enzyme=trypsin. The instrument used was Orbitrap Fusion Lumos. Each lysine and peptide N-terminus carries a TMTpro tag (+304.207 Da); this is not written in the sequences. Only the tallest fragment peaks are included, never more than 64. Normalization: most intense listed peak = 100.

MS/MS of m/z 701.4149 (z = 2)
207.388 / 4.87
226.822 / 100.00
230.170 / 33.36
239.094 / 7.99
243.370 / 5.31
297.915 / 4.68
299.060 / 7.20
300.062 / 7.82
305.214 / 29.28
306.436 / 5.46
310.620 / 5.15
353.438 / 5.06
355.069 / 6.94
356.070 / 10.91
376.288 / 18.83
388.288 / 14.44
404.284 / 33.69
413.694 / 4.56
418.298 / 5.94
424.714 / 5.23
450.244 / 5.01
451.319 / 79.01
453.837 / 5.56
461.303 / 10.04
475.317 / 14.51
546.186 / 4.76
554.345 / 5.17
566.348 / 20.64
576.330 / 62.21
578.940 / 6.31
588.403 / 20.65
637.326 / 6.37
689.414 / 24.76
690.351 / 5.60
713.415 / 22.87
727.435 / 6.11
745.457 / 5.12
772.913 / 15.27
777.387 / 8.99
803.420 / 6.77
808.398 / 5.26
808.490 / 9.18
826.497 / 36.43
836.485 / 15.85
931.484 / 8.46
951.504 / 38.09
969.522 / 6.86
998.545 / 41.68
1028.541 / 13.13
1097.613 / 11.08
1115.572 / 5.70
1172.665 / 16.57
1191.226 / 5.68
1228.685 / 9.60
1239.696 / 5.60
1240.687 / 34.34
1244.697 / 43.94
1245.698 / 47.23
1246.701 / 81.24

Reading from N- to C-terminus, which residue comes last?
K (lysine).

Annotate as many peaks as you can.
{"451.32": "y1", "566.35": "y2", "713.42": "y3", "826.50": "y4", "998.55": "y6", "404.28": "b1", "461.30": "b2", "576.33": "b3", "689.41": "b4", "836.49": "b5", "951.50": "b6", "808.49": "y4-H2O", "376.29": "a1", "305.21": "cleaved tag"}

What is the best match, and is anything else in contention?
VGDLFDK (prob. 0.99)

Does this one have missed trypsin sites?
Missed sites: 0.

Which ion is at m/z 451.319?
m/z 451.319 is due to y1, that is, the last residue (K), charge 1+.

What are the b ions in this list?
b1, b2, b3, b4, b5 and b6.

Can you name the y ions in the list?
y1, y2, y3, y4 and y6.